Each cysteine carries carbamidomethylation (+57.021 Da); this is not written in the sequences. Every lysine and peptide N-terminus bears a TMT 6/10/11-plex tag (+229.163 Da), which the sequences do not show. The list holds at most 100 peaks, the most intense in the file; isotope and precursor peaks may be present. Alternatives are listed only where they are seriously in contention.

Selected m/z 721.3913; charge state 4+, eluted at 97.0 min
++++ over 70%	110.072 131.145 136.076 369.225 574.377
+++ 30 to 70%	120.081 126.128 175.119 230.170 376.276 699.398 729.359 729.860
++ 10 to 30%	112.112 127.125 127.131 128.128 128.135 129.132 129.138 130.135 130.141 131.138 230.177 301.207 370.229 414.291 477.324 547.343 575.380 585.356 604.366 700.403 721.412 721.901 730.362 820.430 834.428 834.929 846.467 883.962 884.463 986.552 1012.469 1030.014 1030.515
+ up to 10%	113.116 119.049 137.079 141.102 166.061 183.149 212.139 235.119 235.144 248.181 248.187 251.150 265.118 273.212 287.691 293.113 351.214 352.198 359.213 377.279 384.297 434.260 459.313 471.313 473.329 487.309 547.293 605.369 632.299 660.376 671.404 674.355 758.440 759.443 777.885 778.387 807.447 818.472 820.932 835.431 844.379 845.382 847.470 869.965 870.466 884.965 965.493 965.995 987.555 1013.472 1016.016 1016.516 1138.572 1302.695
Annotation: 110.072 (imm. H); 120.081 (imm. F); 126.128 (reporter); 127.125 (reporter); 127.131 (reporter); 128.128 (reporter); 128.135 (reporter); 129.132 (reporter); 129.138 (reporter); 130.135 (reporter); 130.141 (reporter); 131.138 (reporter); 131.145 (reporter); 136.076 (imm. Y); 137.079 (imm. Y iso1); 230.170 (tag ion); 235.119 (internal HP); 251.150 (internal IH); 265.118 (internal YE-28); 287.691 (y3(2+)); 293.113 (internal YE); 359.213 (b1); 376.276 (y1); 377.279 (y1 iso1); 459.313 (y2-18); 477.324 (y2); 547.293 (b3); 574.377 (y3); 575.380 (y3 iso1); 660.376 (b4); 729.359 (b10(2+)); 729.860 (b10(2+) iso1); 730.362 (b10(2+) iso2); 777.885 (b11(2+)); 778.387 (b11(2+) iso1); 807.447 (b5); 834.428 (b12(2+)); 834.929 (b12(2+) iso1); 835.431 (b12(2+) iso2); 883.962 (b13(2+)); 884.463 (b13(2+) iso1); 884.965 (b13(2+) iso2); 965.493 (b14(2+)); 965.995 (b14(2+) iso1); 1030.014 (b15(2+)); 1030.515 (b15(2+) iso1)
Peptide call: ETSIFSYREDPIVYEIHPTK
Confidence in the match: 99%
Elemental formula: C127[13C]8H206N28[15N]2O39
Monoisotopic mass: 2881.5268 Da
Precursor mass error: +3.2 ppm
Intensity explained: 65%
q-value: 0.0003
Protein match: Hepatocyte growth factor receptor (MET, P08581)
Precursor neutral mass: 2881.536 Da
Order not shown by the fragments: T2-S3, S6-D10, I16-H17

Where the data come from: Organism(s): Homo sapiens. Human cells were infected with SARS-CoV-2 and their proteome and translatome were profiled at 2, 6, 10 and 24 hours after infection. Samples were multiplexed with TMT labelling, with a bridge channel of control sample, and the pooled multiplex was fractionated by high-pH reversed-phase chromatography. Sample details: run type: fraction series; material: cells; fraction: 4. Peptides were generated by digestion with trypsin. Fragmentation was carried out by HCD, with Q Exactive HF as the instrument.